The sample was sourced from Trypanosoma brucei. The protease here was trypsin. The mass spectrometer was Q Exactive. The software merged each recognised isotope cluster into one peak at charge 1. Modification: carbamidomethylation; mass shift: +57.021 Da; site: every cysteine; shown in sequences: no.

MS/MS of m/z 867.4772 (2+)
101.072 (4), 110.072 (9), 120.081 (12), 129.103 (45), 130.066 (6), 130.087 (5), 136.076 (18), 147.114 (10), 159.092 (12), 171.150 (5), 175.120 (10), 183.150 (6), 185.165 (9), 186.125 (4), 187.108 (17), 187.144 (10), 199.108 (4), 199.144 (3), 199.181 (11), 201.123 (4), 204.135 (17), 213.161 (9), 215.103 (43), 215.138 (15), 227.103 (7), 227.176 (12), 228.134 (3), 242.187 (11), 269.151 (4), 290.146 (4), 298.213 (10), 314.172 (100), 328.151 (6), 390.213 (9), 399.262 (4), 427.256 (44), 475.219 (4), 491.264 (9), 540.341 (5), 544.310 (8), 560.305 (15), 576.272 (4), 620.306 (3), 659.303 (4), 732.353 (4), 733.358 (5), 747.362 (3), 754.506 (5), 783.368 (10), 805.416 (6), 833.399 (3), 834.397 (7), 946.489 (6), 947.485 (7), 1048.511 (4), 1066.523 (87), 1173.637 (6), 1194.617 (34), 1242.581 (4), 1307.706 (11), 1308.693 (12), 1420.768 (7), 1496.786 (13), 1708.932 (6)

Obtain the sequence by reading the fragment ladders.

Precursor m/z 867.4772 at 2+ works out to 1732.940 Da neutral mass.

y series (read from the C-terminus; start 19.018, water plus a proton):
y1 147.114: +128.096 = K
y2 204.135: +57.021 = G
y3 390.213: +186.078 = W
y4 491.264: +101.051 = T
y5 620.306: +129.042 = E
y6 783.368: +163.062 = Y
y(n) 1066.523: +283.155 = an unresolved gap
y(n) 1194.617: +128.094 = K
y(n) 1307.706: +113.089 = L/I
From the end of the y ladder to the whole peptide (MH+): 426.24 = an unresolved gap

Start at 1.007 (a proton) and follow the b series from the N-terminus:
b2 215.103: +214.096 = maybe D + V; order not shown
b3 314.172: +99.069 = V
b4 427.256: +113.084 = L/I
b5 540.341: +113.085 = L/I

So far the sequence reads [gap 214.096]VLLK[gap 283.155]YETWGK, with masses in place of the unread parts. L = Leu or Ile.

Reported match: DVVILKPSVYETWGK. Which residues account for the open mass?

214.096: DV, 214.095 by calculation
283.155: PSV, 283.153 by calculation
Total: 1732.940 Da calculated, 1732.940 Da from the precursor.

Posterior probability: 99%
Fragment ions:
ion	m/z
y1-H2O	129.103
y1-NH3	130.087
immonium Y	136.076
y1	147.114
immonium W	159.092
VV-CO internal	171.150
VI-CO internal	185.165
y2-H2O	186.125
a2	187.108
VV internal	199.144
IL-CO internal	199.181
y2	204.135
VI internal	213.161
b2	215.103
IL internal	227.176
LK internal	242.187
b3	314.172
y3	390.213
a4	399.262
b4	427.256
y4	491.264
b5	540.341
PSVYE internal	576.272
y5	620.306
y6	783.368
y9-H2O	1048.511
y9	1066.523
y10	1194.617
y11	1307.706